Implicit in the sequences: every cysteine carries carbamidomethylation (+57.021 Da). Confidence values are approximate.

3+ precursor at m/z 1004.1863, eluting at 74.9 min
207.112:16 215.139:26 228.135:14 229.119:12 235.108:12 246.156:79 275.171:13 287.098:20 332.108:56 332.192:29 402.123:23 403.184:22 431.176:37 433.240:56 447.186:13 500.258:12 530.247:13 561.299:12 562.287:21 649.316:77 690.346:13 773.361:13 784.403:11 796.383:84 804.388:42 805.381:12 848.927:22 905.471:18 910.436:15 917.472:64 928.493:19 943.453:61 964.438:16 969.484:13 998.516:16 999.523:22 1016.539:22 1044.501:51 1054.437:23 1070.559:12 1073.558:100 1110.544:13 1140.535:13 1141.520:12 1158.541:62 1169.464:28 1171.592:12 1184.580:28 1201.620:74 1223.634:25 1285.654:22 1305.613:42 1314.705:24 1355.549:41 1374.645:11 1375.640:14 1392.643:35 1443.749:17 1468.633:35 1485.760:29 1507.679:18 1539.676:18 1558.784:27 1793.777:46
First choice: TDDVVKDHSLLTKDEIQGVLNEVTDAR
Conf.: almost certain, 99%
Competing matches: nothing close
Modifications: none | Chemical formula: C127H212N36O48 | Calculated mass: 3009.5255 Da | Precursor mass error: +3.8 ppm | Explained intensity: 46% | Bonds covered: 18 of 26 | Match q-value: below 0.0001 | Observed mass: 3009.537 Da | Residues whose order the peaks leave open: T1-D3, K6-D7, S9-L10, T12-K13, V23-D25, A26-R27
Labelled peaks:
246.156	y2
561.299	y5
690.346	y6
804.388	y7
917.472	y8
1016.539	y9
1073.558	y10
1201.620	y11
1314.705	y12
1443.749	y13
1558.784	y14
332.108	b3
431.176	b4
530.247	b5
773.361	b7
910.436	b8
1110.544	b10
1223.634	b11
784.403	b14^2+
848.927	b15^2+
905.471	b16^2+
969.484	b17^2+
999.523	y9-NH3
500.258	y9-NH3^2+
1184.580	y11-NH3
403.184	a4
998.516	precursor-NH3^3+
215.139	int(LT)
228.135	int(LN)
229.119	int(EV)

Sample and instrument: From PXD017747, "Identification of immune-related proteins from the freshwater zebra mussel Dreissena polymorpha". The sample was obtained from Dreissena polymorpha. Peptides were produced with trypsin as the protease. Instrument used: Q Exactive HF.